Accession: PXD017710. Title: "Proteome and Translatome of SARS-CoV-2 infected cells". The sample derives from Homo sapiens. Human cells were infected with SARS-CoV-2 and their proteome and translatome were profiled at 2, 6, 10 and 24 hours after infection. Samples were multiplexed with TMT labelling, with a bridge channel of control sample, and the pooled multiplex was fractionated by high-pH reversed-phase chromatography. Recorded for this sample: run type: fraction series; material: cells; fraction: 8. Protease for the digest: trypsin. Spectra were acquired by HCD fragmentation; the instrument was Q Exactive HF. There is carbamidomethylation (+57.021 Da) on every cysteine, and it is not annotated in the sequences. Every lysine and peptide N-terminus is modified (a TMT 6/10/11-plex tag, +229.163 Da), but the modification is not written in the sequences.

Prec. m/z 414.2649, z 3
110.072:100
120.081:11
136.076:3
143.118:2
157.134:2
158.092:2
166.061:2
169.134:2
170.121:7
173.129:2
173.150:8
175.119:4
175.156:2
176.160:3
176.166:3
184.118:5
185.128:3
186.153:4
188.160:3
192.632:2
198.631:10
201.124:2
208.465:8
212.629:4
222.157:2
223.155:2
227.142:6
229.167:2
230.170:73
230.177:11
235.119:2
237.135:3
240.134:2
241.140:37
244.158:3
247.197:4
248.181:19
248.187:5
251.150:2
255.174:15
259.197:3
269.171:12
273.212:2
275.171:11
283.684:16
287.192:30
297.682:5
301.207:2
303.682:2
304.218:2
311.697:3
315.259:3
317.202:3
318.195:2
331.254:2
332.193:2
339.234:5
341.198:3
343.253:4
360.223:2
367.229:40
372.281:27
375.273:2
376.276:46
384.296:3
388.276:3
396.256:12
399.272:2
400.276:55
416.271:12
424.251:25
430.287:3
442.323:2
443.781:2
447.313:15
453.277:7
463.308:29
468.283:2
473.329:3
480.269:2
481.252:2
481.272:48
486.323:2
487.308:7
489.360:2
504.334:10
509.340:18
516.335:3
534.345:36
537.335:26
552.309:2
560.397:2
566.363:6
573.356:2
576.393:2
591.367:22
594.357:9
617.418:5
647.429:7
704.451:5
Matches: {"GHLSGLAK": "95%"}
Formula: C50[13C]8H99N13[15N]2O14; Error: +1.9 ppm; Protein: Plectin (PLEC, Q15149); Residues: 916-923; Residues the ladder does not order: none
Ion assignments: imm. H 110.072 | cleaved tag 230.170 | y1 376.276 | b1 287.192 | b3 537.335 | b2 424.251 | a3 509.340 | y2 447.313 | b3^2 269.171 | a2 396.256 | y5 704.451 | y4 617.418 | b2^2 212.629 | y2-17 430.287 | a1 259.197 | b5^2 341.198 | b4-18^2 303.682 | b5-18^2 332.193 | y3 560.397